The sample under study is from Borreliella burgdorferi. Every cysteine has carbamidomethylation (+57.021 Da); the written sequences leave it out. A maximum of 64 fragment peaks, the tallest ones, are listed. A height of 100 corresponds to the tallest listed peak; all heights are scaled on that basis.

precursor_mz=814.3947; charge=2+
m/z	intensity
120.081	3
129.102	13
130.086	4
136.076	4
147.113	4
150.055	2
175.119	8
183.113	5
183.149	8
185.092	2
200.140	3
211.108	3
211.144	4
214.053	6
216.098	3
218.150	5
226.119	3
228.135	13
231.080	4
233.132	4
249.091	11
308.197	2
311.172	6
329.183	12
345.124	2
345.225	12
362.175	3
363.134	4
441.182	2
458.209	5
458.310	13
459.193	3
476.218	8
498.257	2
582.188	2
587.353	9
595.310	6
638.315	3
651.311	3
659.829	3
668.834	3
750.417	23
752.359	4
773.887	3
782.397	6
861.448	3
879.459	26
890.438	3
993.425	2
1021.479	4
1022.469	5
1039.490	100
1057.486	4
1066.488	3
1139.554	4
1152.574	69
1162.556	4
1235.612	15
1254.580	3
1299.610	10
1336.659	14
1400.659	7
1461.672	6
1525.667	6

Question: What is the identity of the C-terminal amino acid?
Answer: R (arginine).

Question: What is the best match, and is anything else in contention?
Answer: LNTM[Oxidation]ICEYELGIR - confident

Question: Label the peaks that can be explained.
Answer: Y immonium (136.08), y1 (175.12), a2 (200.14), b2-NH3 (211.11), int(NT) (216.10), b2 (228.14), int(TM[Oxidation]-H2O) (231.08), int(TM[Oxidation]) (249.09), b3-H2O (311.17), b3 (329.18), int(NTM[Oxidation]-H2O) (345.12), y3 (345.23), int(TM[Oxidation]I) (362.18), int(NTM[Oxidation]) (363.13), b4-H2O (458.21), y4 (458.31), b4-NH3 (459.19), b4 (476.22), int(CEYE) (582.19), y5 (587.35), y6 (750.42), parent-CH4SO++ (782.40), y7-H2O (861.45), y7 (879.46), y8-H2O (1021.48), y8-NH3 (1022.47), y8 (1039.49), y9 (1152.57), y10-CH4SO (1235.61), y10 (1299.61), y11-CH4SO (1336.66), y11 (1400.66)

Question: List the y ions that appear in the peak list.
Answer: y1, y3, y4, y5, y6, y7, y8, y9, y10 and y11.

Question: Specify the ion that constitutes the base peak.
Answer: mz=1039.490; ion=y8; description=the last 8 residues (CEYELGIR), charge 1+

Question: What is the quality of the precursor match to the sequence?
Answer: The theoretical value, m/z 814.3946, yields a relative error of +0.2 ppm.

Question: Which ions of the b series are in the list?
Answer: b2, b3 and b4.